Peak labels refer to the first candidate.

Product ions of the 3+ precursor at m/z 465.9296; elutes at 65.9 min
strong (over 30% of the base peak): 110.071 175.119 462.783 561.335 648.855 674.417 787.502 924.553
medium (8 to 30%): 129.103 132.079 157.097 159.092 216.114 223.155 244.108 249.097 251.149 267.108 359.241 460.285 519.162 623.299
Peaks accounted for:
y6	674.417
y5	561.335
y7	787.502
y11++	648.855
y8++	462.783
H immonium	110.071
y8	924.553
y1	175.119
int. EH	267.108
int. HL	251.149
int. GW	244.108
W immonium	159.092
y4	460.285
int. HL-CO	223.155
y3	359.241
int. GW-CO	216.114
b2	157.097
int. EH-H2O	249.097
a2	129.103
Candidate: VGWEHLLTTIAR - 99%
Modifications: none
Molecular formula: C64H102N18O17
Calculated mass: 1394.7670 Da
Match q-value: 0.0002

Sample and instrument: Organism: Xenopus laevis. The study asks which phosphatase dephosphorylates Arpp19 at serine 109 to release Xenopus oocytes from prophase arrest in response to progesterone, and identifies PP2A-B55δ. Proteomic analysis by LC-MS/MS was used in support of this work. The proteins had been digested by trypsin. Spectra from Q Exactive Plus.